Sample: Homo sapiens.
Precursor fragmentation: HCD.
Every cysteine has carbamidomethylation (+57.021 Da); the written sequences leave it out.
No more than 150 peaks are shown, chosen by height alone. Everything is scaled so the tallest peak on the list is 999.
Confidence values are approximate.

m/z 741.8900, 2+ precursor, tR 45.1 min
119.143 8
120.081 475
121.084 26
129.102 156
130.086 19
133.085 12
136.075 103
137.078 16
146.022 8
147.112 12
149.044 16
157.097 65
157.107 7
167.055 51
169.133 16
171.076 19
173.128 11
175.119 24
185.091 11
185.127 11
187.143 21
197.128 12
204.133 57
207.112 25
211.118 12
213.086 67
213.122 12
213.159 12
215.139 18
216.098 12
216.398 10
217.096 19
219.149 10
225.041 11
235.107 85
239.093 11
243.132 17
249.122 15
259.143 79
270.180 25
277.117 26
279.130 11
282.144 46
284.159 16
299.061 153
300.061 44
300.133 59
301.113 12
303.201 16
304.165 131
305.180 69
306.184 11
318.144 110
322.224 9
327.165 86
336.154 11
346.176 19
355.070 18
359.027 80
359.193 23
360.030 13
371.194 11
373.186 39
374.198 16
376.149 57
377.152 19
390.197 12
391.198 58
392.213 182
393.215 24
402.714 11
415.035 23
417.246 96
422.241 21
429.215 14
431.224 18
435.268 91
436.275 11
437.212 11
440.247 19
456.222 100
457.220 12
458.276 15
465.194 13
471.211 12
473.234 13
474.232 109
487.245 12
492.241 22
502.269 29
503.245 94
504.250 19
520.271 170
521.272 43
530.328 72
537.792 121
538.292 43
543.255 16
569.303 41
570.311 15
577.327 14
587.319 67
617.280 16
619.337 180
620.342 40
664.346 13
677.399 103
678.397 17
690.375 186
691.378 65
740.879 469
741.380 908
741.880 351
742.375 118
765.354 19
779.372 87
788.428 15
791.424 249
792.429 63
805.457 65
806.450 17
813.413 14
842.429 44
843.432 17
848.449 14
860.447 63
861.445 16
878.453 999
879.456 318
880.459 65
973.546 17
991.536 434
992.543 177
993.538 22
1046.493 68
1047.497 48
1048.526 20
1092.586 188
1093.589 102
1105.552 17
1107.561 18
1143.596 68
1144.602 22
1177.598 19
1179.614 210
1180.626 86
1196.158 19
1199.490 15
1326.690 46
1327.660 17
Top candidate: GVFSTISTAVQSTGK
Assignment confidence: high
PTMs: none | Calculated monoisotopic mass: 1481.7726 Da | Mass error: -4.8 ppm | Backbone bonds with an ion: 13 of 14 | Measured neutral mass: 1481.765 Da | Order not fixed by the main ion series: G1-V2
Fragment ions: 120.081 [imm. F], 121.084 [imm. F iso1], 129.102 [a2], 130.086 [y1-NH3], 147.112 [y1], 157.097 [b2], 187.143 [internal TI-CO], 197.128 [internal TI-H2O], 204.133 [y2], 207.112 [internal FS-CO], 215.139 [internal TI], 216.098 [internal QS], 217.096 [internal FS-H2O], 235.107 [internal FS], 304.165 [b3], 305.180 [y3], 306.184 [y3 iso1], 318.144 [internal FST-H2O], 336.154 [internal FST], 359.193 [internal STAV], 373.186 [b4-H2O], 374.198 [y4-H2O], 391.198 [b4], 392.213 [y4], 393.215 [y4 iso1], 431.224 [y9-NH3²⁺], 474.232 [b5-H2O], 492.241 [b5], 503.245 [y5-NH3], 504.250 [y5-NH3 iso1], 520.271 [y5], 521.272 [y5 iso1], 537.792 [y11-H2O²⁺], 538.292 [y11-H2O²⁺ iso1], 587.319 [b6-H2O], 619.337 [y6], 620.342 [y6 iso1], 690.375 [y7], 691.378 [y7 iso1], 791.424 [y8], 792.429 [y8 iso1], 860.447 [y9-H2O], 861.445 [y9-H2O iso1], 878.453 [y9], 879.456 [y9 iso1], 880.459 [y9 iso2], 991.536 [y10], 992.543 [y10 iso1], 993.538 [y10 iso2], 1092.586 [y11], 1093.589 [y11 iso1], 1179.614 [y12], 1180.626 [y12 iso1], 1326.690 [y13]